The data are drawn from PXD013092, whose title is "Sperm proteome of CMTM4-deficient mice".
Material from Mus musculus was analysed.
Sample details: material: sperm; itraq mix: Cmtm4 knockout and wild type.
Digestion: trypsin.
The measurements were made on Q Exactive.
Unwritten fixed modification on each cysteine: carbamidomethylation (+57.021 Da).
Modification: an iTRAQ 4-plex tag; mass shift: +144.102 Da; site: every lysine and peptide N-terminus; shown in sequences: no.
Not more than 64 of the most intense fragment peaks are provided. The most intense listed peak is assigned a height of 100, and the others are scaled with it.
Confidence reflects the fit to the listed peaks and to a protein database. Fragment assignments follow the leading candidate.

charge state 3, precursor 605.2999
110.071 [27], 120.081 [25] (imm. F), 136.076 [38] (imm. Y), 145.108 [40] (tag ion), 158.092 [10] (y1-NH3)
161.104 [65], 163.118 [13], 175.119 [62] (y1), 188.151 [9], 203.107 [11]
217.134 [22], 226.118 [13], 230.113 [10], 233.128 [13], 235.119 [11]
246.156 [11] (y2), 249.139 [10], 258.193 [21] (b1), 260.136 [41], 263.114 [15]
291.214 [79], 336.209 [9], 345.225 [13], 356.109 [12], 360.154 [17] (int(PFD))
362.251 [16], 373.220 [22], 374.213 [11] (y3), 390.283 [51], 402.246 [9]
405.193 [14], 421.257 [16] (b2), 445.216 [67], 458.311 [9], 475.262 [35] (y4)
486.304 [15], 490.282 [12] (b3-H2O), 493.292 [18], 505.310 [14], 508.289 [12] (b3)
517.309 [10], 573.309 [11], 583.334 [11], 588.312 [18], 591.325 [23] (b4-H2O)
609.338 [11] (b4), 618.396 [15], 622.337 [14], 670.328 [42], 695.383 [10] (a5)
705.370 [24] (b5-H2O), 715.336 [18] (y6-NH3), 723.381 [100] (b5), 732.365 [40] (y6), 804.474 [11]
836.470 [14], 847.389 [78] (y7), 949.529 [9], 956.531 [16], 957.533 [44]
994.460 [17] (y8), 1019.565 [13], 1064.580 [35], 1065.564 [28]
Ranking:
1. LYSTNPFDQETQAR [almost certain, 99%]
Calculated mass: 1812.8764 Da | Precursor error: +0.8 ppm | Bonds covered: 12 of 13 | Organism: Mus musculus | Residues whose order the peaks leave open: Q9-E10